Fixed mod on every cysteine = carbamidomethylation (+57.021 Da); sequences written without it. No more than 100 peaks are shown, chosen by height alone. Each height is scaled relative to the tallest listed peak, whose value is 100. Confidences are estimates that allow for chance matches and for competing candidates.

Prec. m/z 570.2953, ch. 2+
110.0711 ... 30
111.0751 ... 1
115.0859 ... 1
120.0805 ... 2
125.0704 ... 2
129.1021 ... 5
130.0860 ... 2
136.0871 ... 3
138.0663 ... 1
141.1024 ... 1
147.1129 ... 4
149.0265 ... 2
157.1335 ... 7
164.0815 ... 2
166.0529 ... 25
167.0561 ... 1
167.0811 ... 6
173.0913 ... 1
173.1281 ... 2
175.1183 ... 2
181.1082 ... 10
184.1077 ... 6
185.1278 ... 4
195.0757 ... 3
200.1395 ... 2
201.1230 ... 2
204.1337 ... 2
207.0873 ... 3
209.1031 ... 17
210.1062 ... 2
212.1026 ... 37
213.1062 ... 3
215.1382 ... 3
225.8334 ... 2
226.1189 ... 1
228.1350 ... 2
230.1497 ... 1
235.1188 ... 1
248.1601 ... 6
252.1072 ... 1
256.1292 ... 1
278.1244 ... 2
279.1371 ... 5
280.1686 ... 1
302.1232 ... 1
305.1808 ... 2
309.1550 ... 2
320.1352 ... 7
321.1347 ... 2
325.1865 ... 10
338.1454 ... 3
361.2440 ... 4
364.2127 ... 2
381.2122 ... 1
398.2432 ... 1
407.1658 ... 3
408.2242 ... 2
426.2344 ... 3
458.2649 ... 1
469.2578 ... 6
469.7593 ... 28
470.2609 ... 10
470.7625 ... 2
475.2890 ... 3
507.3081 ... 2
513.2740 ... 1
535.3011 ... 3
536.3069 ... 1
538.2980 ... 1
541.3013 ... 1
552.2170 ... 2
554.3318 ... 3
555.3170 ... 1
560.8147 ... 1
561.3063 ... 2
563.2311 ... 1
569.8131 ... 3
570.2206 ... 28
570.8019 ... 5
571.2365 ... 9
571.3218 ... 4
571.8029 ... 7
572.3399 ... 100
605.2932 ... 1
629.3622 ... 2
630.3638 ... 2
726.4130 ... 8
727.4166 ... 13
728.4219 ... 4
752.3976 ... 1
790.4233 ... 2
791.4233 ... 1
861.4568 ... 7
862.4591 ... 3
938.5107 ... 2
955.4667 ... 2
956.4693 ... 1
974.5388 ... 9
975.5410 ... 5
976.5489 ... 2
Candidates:
  AIVNHPSAALM[Oxidation], probability 0.99
Molecular formula: C49H82N14O15S
Monoisotopic mass: 1138.5805 Da
Precursor mass error: -3.9 ppm
Matched intensity: 22%
Backbone bonds with an ion: 6 of 10
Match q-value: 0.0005
Protein: AT-rich interactive domain-containing protein 2 (ARID2, Q68CP9)
Location: 1732-1742
Organism: Homo sapiens
Precursor neutral mass: 1138.576 Da
Order taken from the database: A1-I2, V3-N4, P6-A8
What each peak is: y1 at 166.0529; y2 at 279.1371; y6 at 605.2932; y9 at 955.4667; b2 at 185.1278; b4 at 398.2432; b5 at 535.3011; b8 at 790.4233; b9 at 861.4568; b10 at 974.5388; y2-CH4SO at 215.1382; y6-CH4SO at 541.3013; b4-NH3 at 381.2122; a2 at 157.1335; prec-CH4SO 2+ at 538.2980; int. PSA at 256.1292; H immonium at 110.0711; H immonium 13C at 111.0751; y1 13C at 167.0561; b5 13C at 536.3069; b8 13C at 791.4233; b9 13C at 862.4591; y9 13C at 956.4693; b10 13C at 975.5410; b10 13C2 at 976.5489

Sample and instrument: Sample: Homo sapiens. The protease used was trypsin. Spectra from Q Exactive, fragmentation method HCD.